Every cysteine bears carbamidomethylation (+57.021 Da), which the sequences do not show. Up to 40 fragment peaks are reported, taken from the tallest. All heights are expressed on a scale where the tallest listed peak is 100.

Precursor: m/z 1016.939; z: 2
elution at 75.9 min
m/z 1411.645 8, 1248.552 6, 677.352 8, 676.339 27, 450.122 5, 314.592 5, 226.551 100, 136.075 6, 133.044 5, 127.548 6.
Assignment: EFCNAYTELNDPFEQR (60%); another sequence or form (40%)
Neutral mass: 2031.863 Da
Peak annotations: immonium C(cam) 133.044; immonium Y 136.075; y5 676.339; y11 1411.645

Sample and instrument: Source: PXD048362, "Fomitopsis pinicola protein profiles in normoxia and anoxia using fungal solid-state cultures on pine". The sample was sourced from Fomitopsis pinicola. The proteins had been digested by trypsin. Source instrument: Orbitrap Exploris 480.